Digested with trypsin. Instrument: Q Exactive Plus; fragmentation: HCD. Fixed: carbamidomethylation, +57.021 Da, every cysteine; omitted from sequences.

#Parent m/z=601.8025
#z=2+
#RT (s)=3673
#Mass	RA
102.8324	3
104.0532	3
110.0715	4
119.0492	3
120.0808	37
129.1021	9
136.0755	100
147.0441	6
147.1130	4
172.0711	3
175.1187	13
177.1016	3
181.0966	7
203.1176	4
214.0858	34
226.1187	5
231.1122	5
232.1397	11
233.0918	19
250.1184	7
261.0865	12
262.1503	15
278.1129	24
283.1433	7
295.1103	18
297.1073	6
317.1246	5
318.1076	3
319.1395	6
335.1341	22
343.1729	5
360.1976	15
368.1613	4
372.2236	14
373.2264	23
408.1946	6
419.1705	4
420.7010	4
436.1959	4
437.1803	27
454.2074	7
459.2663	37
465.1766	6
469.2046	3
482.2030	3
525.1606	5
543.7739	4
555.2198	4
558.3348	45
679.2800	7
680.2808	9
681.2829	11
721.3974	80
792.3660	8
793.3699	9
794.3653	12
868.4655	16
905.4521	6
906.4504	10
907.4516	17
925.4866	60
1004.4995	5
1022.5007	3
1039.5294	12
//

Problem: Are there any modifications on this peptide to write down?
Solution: Negative.

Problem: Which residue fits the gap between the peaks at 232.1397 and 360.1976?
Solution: The gap is 128.0579, which matches glutamine (Q), residue mass 128.0586.

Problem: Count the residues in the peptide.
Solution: Length: 10 residues.

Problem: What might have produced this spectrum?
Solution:
1. YNGFYVVQGR 0.99

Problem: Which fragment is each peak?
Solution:
- imm. Y, 136.0755
- y6, 721.3974
- y8, 925.4866
- y5, 558.3348
- imm. F, 120.0808
- y4, 459.2663
- b2, 278.1129
- b3, 335.1341
- y7, 868.4655
- y3, 360.1976
- y1, 175.1187
- y9, 1039.5294
- b2-NH3, 261.0865
- y2, 232.1397
- a4, 454.2074
- a2, 250.1184
- b4-NH3, 465.1766
- int. NGF, 319.1395
- b3-H2O, 317.1246
- y3-NH3, 343.1729
- int. GFY, 368.1613
- y9-NH3, 1022.5007
- int. NG, 172.0711
- b4, 482.2030
- b3-NH3, 318.1076
Probably mixed in: FM(ox)IIACADSR [z=2] - y2 262.1503, b2 295.1103, b3 408.1946, y6 679.2800, y7 792.3660, y8 905.4521